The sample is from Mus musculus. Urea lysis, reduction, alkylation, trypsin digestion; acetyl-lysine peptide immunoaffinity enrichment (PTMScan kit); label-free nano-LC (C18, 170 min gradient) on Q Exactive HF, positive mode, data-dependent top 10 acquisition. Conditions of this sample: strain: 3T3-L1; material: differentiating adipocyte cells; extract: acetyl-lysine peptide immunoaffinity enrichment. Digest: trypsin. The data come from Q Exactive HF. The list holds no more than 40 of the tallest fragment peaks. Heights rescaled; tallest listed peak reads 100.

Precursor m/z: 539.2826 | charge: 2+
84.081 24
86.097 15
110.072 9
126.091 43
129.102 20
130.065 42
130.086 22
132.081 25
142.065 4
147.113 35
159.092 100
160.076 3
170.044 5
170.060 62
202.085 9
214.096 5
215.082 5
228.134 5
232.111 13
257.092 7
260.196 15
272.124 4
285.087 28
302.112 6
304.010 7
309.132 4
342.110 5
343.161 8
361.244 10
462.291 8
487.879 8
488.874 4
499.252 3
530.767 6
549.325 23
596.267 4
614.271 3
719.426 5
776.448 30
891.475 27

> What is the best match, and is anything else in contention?
WDGK(+42.01)STTIK
Chance of being right: 99%
Alternatives: none

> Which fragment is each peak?
147.11 y1 | 260.20 y2 | 361.24 y3 | 462.29 y4 | 549.33 y5 | 719.43 y6 | 776.45 y7 | 891.48 y8 | 302.11 b2 | 129.10 y1-H2O | 130.09 y1-NH3 | 530.77 parent-NH3++ | 228.13 internal-GK(+42.01) | 343.16 internal-DGK(+42.01) | 84.08 immonium K-NH3 | 86.10 immonium L/I | 126.09 immonium K(ac)-NH3 | 159.09 immonium W

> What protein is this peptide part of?
Fatty acid-binding protein, adipocyte (Fabp4, P04117), residues 98 to 106.

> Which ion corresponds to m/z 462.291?
The peak at m/z 462.291 is the ion y4, which here means the last 4 residues (TTIK), charge 1+.